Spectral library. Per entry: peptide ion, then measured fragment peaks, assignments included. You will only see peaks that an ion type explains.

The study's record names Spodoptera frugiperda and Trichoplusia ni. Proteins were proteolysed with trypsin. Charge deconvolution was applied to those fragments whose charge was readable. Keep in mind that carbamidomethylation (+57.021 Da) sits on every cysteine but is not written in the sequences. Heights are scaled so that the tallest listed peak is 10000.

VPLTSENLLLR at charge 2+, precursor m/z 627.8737
> 169.133 2234 <a2>
> 175.119 748 <y1>
> 183.150 2901 <PL-28 internal>
> 197.128 2164 <b2>
> 211.144 2279 <PL internal>
> 215.139 499 <LT internal>
> 312.193 587 <PLT internal>
> 569.337 808 <y10-18^2+>
> 757.451 617 <y6>
> 844.487 3846 <y7>
> 945.539 10000 <y8>
> 1155.672 5566 <y10>
Probability correct: 99%

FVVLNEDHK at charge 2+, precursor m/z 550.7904
> 120.081 2495 <Imm-F>
> 147.113 139 <y1>
> 171.150 235 <VV-28 internal>
> 185.165 467 <VL-28 internal>
> 199.144 194 <VV internal>
> 213.160 196 <VL internal>
> 219.150 6172 <a2>
> 247.145 3823 <b2>
> 253.094 123 <DH internal>
> 266.162 539 <y2-18>
> 284.172 1827 <y2>
> 346.213 873 <b3>
> 359.121 109 <NED internal>
> 381.190 127 <y3-18>
> 399.200 457 <y3>
> 496.179 188 <NEDH internal>
> 510.232 178 <y4-18>
> 528.242 403 <y4>
> 624.275 297 <y5-18>
> 625.262 354 <y5-17>
> 642.285 2759 <y5>
> 737.355 760 <y6-18>
> 755.370 4941 <y6>
> 836.425 1400 <y7-18>
> 854.438 10000 <y7>
> 953.506 1227 <y8>
> 1100.575 494 <precursor>
Probability correct: 99%

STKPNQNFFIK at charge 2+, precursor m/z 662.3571
> 120.081 834 <Imm-F>
> 129.102 6448 <y1-18>
> 130.086 514 <y1-17>
> 147.113 1191 <y1>
> 161.092 214 <a2>
> 189.087 169 <b2>
> 260.197 453 <y2>
> 299.172 184 <b3-18>
> 340.161 518 <PNQ internal>
> 407.267 236 <y3>
> 454.206 194 <PNQN internal>
> 601.269 541 <PNQNF internal>
> 653.846 171 <precursor-17^2+>
> 668.374 164 <y5>
> 748.339 605 <PNQNFF internal>
> 910.474 893 <y7>
> 917.440 257 <b8>
> 990.507 218 <y8-17>
> 1007.532 10000 <y8>
> 1064.532 187 <b9>
> 1135.628 1671 <y9>
Probability correct: 99%

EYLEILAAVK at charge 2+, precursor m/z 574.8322
> 129.102 847 <y1-18>
> 136.076 3083 <Imm-Y>
> 147.113 1699 <y1>
> 215.140 1678 <LE-28 internal>
> 243.135 1626 <LE internal>
> 246.182 938 <y2>
> 265.119 7979 <a2>
> 293.114 1764 <b2>
> 317.218 1309 <y3>
> 388.191 972 <b3-18>
> 388.257 3804 <y4>
> 501.339 3945 <y5>
> 614.423 7339 <y6>
> 743.471 10000 <y7>
> 856.554 7598 <y8>
Probability correct: 99%